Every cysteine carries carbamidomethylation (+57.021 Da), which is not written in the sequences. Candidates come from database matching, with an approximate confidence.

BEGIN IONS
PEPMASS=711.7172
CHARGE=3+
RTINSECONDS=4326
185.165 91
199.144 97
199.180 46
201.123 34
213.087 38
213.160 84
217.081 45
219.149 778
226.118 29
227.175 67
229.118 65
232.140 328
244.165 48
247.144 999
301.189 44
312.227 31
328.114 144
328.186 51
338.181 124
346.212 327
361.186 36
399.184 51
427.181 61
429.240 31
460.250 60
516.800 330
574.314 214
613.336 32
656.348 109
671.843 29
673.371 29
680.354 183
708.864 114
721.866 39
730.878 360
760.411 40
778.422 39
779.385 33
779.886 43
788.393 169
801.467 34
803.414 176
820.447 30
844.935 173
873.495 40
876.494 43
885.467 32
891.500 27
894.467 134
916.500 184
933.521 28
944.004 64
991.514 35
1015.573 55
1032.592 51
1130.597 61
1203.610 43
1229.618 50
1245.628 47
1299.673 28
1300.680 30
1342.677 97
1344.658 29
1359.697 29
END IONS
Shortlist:
- VFVVLDTPDDVLFGRVEGR | 99%
Mods: none | Calculated mass: 2132.1266 Da | Intensity explained: 85% | Backbone bonds with an ion: 14 of 18 | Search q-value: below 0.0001 | Protein: Adenylate kinase (LMXM_21_1250, E9AVA9) | Position in protein: 164-182 | Measured neutral mass: 2132.130 Da | Residues the ladder does not order: V1-F2, P8-D9, G14-R15, G18-R19
Interpreted peaks: [(185.165, "VL-CO internal"), (199.144, "VV internal"), (201.123, "LD-CO internal"), (213.087, "PD internal"), (213.160, "VL internal"), (217.081, "DT internal"), (219.149, "a2"), (229.118, "LD internal"), (232.140, "y2"), (247.144, "b2"), (312.227, "VVL internal"), (328.114, "PDD internal"), (328.186, "y6-H2O++"), (346.212, "b3"), (361.186, "y3"), (427.181, "PDDV internal"), (460.250, "y4"), (516.800, "y9++"), (574.314, "y10++"), (656.348, "y6-NH3"), (671.843, "y12-NH3++"), (673.371, "y6"), (680.354, "y12++"), (721.866, "y13-H2O++"), (730.878, "y13++"), (779.385, "y14-H2O++"), (779.886, "y14-NH3++"), (788.393, "y14++"), (803.414, "y7-NH3"), (820.447, "y7"), (844.935, "y15++"), (885.467, "y16-H2O++"), (894.467, "y16++"), (916.500, "y8-NH3"), (933.521, "y8"), (944.004, "y17++"), (1015.573, "y9-NH3"), (1032.592, "y9"), (1130.597, "y10-NH3"), (1245.628, "y11-NH3"), (1342.677, "y12-NH3"), (1359.697, "y12")]

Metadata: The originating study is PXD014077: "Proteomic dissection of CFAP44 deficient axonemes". The biological source of the sample is Leishmania mexicana MHOM/GT/2001/U1103. Sample conditions: strain: MHOM/GT/2001/U1103 Cas9 T7; material: flagellar skeletons (axonemes) of promastigotes; genotype: parental (Cas9 T7); extract: detergent- and salt-insoluble flagellar skeleton fraction. Digestion protease: trypsin. Instrument: Q Exactive, HCD.